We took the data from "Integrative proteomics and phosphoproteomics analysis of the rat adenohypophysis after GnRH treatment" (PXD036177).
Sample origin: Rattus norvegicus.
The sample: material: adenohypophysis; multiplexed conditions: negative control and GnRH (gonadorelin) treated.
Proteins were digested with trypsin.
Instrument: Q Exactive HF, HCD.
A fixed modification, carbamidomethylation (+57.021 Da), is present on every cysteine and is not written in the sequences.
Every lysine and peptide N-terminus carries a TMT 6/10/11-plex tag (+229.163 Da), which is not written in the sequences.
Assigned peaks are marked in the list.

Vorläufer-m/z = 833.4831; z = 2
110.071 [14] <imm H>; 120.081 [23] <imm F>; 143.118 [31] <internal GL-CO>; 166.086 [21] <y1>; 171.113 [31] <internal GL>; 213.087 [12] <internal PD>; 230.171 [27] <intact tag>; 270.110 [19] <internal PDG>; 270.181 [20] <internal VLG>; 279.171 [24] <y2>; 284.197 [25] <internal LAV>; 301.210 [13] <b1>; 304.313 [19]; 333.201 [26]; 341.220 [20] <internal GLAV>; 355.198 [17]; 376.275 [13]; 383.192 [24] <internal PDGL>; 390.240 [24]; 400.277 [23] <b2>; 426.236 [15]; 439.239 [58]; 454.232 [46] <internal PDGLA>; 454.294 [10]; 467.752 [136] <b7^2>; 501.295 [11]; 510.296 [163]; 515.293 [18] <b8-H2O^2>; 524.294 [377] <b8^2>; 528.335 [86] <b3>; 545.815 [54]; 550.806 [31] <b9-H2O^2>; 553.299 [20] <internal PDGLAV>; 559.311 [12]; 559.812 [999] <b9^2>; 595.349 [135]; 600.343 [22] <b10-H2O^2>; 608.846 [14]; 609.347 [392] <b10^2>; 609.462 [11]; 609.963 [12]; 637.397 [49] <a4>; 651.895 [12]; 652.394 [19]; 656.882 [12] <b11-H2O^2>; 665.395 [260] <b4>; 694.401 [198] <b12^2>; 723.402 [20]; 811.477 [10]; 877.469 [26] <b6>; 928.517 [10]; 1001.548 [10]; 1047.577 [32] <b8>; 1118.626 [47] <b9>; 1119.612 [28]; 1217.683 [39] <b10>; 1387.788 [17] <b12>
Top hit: AVQHPDGLAVLGIF, firm
Chemical formula: C75[13C]4H125N18[15N]O20
Mass error: +3.8 ppm
Specificity: one end was not made by the enzyme